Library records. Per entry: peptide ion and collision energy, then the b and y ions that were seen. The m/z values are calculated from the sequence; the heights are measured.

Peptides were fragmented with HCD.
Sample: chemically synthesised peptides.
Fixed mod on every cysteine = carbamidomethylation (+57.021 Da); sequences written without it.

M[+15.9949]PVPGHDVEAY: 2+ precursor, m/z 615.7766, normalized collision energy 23
mz[182.08]=250 y1
mz[245.10]=160 b2
mz[253.12]=220 y2
mz[344.16]=360 b3
mz[375.67]=60 b7++
mz[382.16]=50 y3
mz[425.20]=110 b8++
mz[444.20]=20 y8++
mz[481.23]=20 y4
mz[489.72]=709 b9++
mz[493.73]=60 y9++
mz[525.24]=999 b10++
mz[542.26]=10 y10++
mz[750.32]=30 b7
mz[849.39]=110 b8
mz[887.39]=430 y8
mz[978.43]=180 b9
mz[986.46]=60 y9
mz[1049.47]=130 b10
mz[1083.51]=30 y10

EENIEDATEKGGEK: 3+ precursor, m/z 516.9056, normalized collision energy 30
mz[147.11]=120 y1
mz[259.09]=90 b2
mz[259.65]=40 y5++
mz[324.17]=20 y6++
mz[373.14]=70 b3
mz[374.70]=120 y7++
mz[410.21]=190 y8++
mz[467.73]=430 y9++
mz[518.29]=350 y5
mz[532.25]=999 y10++
mz[588.79]=310 y11++
mz[645.81]=400 y12++
mz[647.34]=260 y6
mz[710.33]=40 y13++
mz[748.38]=220 y7
mz[819.42]=140 y8
mz[934.45]=180 y9
mz[1063.49]=170 y10

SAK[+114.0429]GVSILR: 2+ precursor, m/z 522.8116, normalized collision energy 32
mz[159.08]=50 b2
mz[175.12]=80 y1
mz[288.20]=60 y2
mz[401.21]=300 b3
mz[401.29]=40 y3
mz[443.78]=330 y7++
mz[458.24]=20 b4
mz[479.30]=50 y8++
mz[488.32]=250 y4
mz[557.30]=40 b5
mz[587.39]=130 y5
mz[644.41]=999 y6
mz[886.55]=170 y7

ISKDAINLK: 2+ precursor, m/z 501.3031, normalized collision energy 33
mz[147.11]=330 y1
mz[201.12]=150 b2
mz[260.20]=160 y2
mz[329.22]=20 b3
mz[374.24]=240 y3
mz[401.25]=390 y7++
mz[428.25]=60 b8++
mz[444.25]=60 b4
mz[444.76]=619 y8++
mz[487.32]=100 y4
mz[515.28]=110 b5
mz[558.36]=290 y5
mz[628.37]=60 b6
mz[673.39]=999 y6
mz[742.41]=140 b7
mz[801.48]=380 y7
mz[888.51]=649 y8

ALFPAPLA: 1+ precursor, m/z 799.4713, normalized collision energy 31
mz[185.13]=100 b2
mz[203.14]=40 y2
mz[300.19]=999 y3
mz[332.20]=110 b3
mz[371.23]=60 y4
mz[429.25]=60 b4
mz[468.28]=340 y5
mz[500.29]=30 b5
mz[615.35]=90 y6

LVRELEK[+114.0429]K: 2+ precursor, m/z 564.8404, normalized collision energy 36
mz[147.11]=250 y1
mz[213.16]=60 b2
mz[369.26]=80 b3
mz[389.25]=340 y2
mz[458.76]=20 y6++
mz[491.79]=40 b7++
mz[498.30]=110 b4
mz[518.29]=30 y3
mz[611.39]=160 b5
mz[631.38]=30 y4
mz[740.43]=999 b6
mz[760.42]=60 y5
mz[916.52]=80 y6
mz[982.57]=220 b7
mz[1015.59]=30 y7

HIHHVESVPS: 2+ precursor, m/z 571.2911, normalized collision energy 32
mz[203.10]=999 y2
mz[251.15]=40 b2
mz[312.67]=60 b5++
mz[377.19]=130 b6++
mz[377.69]=40 y7++
mz[388.21]=40 b3
mz[420.71]=210 b7++
mz[470.24]=20 b8++
mz[525.27]=100 b4
mz[624.34]=100 b5
mz[753.38]=90 b6
mz[754.37]=30 y7
mz[840.41]=100 b7
mz[939.48]=140 b8

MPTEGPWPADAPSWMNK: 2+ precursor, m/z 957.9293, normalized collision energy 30
mz[147.11]=114 y1
mz[229.10]=89 b2
mz[261.16]=266 y2
mz[330.15]=215 b3
mz[392.20]=240 y3
mz[459.19]=164 b4
mz[516.21]=139 b5
mz[558.76]=38 y10++
mz[578.28]=152 y4
mz[762.36]=619 y6
mz[799.34]=152 b7
mz[833.40]=493 y7
mz[892.41]=152 y16++
mz[948.42]=139 y8
mz[1019.46]=76 y9
mz[1082.46]=101 b10
mz[1116.51]=999 y10
mz[1153.50]=114 b11
mz[1302.59]=25 y11
mz[1399.65]=126 y12
mz[1456.67]=164 y13

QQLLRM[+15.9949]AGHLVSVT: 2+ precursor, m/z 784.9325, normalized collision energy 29
mz[110.07]=100 imm H
mz[120.07]=10 y1
mz[219.13]=20 y2
mz[257.12]=50 b2
mz[306.17]=30 y3
mz[370.21]=20 b3
mz[457.75]=20 b8++
mz[526.28]=999 b9++
mz[582.82]=729 b10++
mz[632.35]=529 b11++
mz[639.39]=50 b5
mz[675.87]=300 b12++
mz[712.40]=20 y7
mz[725.40]=100 b13++
mz[786.43]=40 b6
mz[857.47]=50 b7
mz[914.49]=100 b8
mz[1051.55]=110 b9
mz[1164.63]=30 b10

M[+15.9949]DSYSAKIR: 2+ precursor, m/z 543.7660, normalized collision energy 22
mz[175.12]=250 y1
mz[263.07]=779 b2
mz[288.20]=220 y2
mz[350.10]=330 b3
mz[369.22]=20 y6++
mz[412.73]=999 y7++
mz[416.30]=160 y3
mz[470.25]=80 y8++
mz[487.34]=210 y4
mz[513.16]=90 b4
mz[574.37]=699 y5
mz[600.20]=60 b5
mz[671.23]=40 b6
mz[737.43]=519 y6
mz[799.33]=50 b7
mz[824.46]=609 y7
mz[912.41]=140 b8
mz[939.49]=140 y8

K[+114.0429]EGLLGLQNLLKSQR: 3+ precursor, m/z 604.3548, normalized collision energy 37
mz[175.12]=210 y1
mz[303.18]=100 y2
mz[372.19]=180 b2
mz[390.21]=679 y3
mz[429.21]=80 b3
mz[429.76]=120 y7++
mz[493.79]=100 y8++
mz[518.30]=869 y4
mz[542.29]=170 b4
mz[550.33]=100 y9++
mz[578.84]=410 y10++
mz[631.39]=999 y5
mz[635.39]=350 y11++
mz[655.38]=160 b5
mz[691.93]=90 y12++
mz[712.40]=400 b6
mz[720.44]=410 y13++
mz[744.47]=380 y6
mz[784.96]=80 y14++
mz[825.48]=170 b7
mz[858.52]=849 y7
mz[953.54]=100 b8
mz[986.57]=619 y8
mz[1067.58]=70 b9
mz[1099.66]=100 y9
mz[1156.68]=549 y10
mz[1269.76]=110 y11